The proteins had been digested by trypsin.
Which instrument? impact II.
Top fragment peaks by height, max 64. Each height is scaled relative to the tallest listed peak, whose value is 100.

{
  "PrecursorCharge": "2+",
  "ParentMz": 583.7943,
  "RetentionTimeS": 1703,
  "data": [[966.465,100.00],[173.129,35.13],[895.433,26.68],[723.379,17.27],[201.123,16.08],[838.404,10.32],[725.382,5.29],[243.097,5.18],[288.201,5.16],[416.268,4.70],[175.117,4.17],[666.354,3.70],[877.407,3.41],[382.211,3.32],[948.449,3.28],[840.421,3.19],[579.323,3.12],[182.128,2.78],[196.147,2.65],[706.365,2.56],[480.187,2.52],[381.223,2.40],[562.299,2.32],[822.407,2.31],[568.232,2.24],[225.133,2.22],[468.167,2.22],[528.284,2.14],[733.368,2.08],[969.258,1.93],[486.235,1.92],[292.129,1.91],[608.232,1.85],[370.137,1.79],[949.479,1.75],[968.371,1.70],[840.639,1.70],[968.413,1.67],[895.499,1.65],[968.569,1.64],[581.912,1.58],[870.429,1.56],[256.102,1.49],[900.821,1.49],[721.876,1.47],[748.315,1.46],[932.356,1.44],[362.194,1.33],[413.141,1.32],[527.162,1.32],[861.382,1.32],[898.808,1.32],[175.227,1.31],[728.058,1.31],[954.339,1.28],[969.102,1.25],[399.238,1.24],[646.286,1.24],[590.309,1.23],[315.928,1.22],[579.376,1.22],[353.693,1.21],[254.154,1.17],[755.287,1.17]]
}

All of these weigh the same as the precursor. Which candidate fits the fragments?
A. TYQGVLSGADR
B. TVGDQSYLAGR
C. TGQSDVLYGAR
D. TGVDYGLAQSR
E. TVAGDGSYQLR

Answer: E, TVAGDGSYQLR.

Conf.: secure
Ions assigned: {"y1": 175.117, "y2": 288.201, "y3": 416.268, "y4": 579.323, "y5": 666.354, "y6": 723.379, "y6^2": 362.194, "y7": 838.404, "y8": 895.433, "y9": 966.465, "b2": 201.123, "y3-17": 399.238, "y4-17": 562.299, "y6-17": 706.365, "y8-18": 877.407, "y9-18": 948.449, "b3-18": 254.154, "b9-18": 861.382, "a2": 173.129, "internal YQ": 292.129}